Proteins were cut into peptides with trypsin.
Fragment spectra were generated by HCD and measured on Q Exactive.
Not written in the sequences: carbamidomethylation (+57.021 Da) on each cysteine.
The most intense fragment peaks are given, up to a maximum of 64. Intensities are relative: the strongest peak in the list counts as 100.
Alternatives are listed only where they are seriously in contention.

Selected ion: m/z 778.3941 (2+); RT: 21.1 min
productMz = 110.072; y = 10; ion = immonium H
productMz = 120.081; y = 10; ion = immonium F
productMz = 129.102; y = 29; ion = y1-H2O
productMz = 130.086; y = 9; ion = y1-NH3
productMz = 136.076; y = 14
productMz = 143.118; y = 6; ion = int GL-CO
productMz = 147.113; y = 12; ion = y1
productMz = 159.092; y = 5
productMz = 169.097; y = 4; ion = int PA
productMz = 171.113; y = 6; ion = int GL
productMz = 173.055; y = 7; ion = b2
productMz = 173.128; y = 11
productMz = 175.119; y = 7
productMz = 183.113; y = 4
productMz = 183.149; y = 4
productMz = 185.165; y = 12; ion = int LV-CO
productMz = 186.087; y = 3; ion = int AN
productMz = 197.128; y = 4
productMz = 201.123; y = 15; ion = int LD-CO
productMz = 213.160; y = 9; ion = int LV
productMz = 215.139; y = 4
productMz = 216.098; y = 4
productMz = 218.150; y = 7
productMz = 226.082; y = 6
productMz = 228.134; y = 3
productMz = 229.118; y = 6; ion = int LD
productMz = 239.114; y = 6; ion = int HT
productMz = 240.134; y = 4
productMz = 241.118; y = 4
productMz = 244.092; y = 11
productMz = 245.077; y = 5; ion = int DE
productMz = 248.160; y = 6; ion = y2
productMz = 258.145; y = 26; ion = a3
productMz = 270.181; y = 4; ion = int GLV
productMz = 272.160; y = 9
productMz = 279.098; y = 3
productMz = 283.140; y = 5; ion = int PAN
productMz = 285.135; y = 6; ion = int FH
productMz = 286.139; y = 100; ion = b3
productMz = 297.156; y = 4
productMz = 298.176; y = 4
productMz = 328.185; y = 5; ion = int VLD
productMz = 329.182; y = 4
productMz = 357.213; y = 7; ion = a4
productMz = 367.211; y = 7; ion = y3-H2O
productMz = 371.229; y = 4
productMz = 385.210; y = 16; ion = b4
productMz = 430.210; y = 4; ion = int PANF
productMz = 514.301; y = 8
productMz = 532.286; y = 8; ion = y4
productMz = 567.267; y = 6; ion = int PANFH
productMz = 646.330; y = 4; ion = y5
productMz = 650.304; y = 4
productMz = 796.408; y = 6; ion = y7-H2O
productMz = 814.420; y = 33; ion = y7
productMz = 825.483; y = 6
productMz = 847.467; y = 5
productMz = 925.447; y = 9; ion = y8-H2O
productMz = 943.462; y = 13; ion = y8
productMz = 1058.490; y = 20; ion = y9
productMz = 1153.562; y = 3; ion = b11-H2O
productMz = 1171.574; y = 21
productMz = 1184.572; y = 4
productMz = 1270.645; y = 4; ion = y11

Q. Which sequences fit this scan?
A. DGLVLDEPANFHTK
Chance of being right: 0.99

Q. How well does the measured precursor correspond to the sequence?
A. By calculation the m/z is 778.3912, which means an error of +3.7 ppm.

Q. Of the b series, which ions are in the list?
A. b2, b3 and b4.